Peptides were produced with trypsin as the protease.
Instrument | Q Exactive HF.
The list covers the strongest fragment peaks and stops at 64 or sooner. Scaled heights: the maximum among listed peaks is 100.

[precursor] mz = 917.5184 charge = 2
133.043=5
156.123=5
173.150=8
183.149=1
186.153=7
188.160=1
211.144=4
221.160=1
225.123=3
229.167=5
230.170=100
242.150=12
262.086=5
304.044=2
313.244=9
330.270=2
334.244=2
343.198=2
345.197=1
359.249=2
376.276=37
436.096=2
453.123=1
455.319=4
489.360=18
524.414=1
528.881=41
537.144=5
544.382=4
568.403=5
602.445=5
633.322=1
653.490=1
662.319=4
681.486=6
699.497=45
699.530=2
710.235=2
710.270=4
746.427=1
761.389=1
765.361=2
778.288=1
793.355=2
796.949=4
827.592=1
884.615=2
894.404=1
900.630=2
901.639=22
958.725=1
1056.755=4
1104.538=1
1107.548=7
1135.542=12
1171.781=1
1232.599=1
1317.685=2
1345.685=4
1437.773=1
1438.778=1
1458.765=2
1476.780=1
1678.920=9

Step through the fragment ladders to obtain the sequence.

Since the precursor at m/z 917.5184 has charge 2+, its neutral mass is 1833.022 Da.

y ladder, read from the C-terminal end, beginning with water plus a proton (19.018):
y1 376.276: +357.258 = K(+229.16)
y2 489.360: +113.084 = L/I
y3 602.445: +113.085 = L/I
y4 699.497: +97.052 = P
y5 1056.755: +357.258 = K(+229.16)
y6 1171.781: +115.026 = D
Remainder from the last y ion to MH+: 662.25 = an unassigned stretch

Stepping through the b ions from the N-terminus, beginning from a proton (1.007):
b2 242.150: +241.143 = possibly L/I + Q (order not shown)
b3 343.198: +101.048 = T
b 778.288: +435.090 = an unassigned stretch
b 1135.542: +357.254 = K(+229.16)
b 1232.599: +97.057 = P
b 1345.685: +113.086 = L/I
b 1458.765: +113.080 = L/I
(MH+ - H2O) less the final b ion: 357.25 = K(+229.16)

Given the precursor mass, the b ion at 343.198 and the y ion at 1171.781 break bonds that are 320.06 apart: a gap consistent with C(+57.02) + C(+57.02)

Together the steps give [241.143]T[320.06]DK[+229.1629]PLLK[+229.1629], with each open stretch written as its mass. Read L as L or I.

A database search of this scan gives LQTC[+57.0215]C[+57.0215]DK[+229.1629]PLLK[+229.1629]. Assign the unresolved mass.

The gap of 241.143 is LQ, calculated 241.143.
The gap of 320.06 is C[+57.0215]C[+57.0215], calculated 320.061.
Calculated mass 1833.026 Da; observed 1833.022 Da.

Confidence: almost certain, 99%
Annotation: immonium C(cam) at 133.043 | internal PL-28 at 183.149 | internal PL at 211.144 | b2-17 at 225.123 | cleaved tag at 230.170 | b2 at 242.150 | internal TC[+57.0215] at 262.086 | b3 at 343.198 | y1-17 at 359.249 | y1 at 376.276 | internal C[+57.0215]C[+57.0215]D at 436.096 | internal K[+229.1629]P at 455.319 | y2 at 489.360 | y5(2+) at 528.881 | internal TC[+57.0215]C[+57.0215]D at 537.144 | internal K[+229.1629]PL at 568.403 | y3 at 602.445 | internal C[+57.0215]DK[+229.1629] at 633.322 | y4-18 at 681.486 | y4 at 699.497 | y8(2+) at 746.427 | b6 at 778.288 | internal C[+57.0215]C[+57.0215]DK[+229.1629] at 793.355 | y9(2+) at 796.949 | y5 at 1056.755 | a7 at 1107.548 | b7 at 1135.542 | y6 at 1171.781 | b8 at 1232.599 | a9 at 1317.685 | b9 at 1345.685 | b10 at 1458.765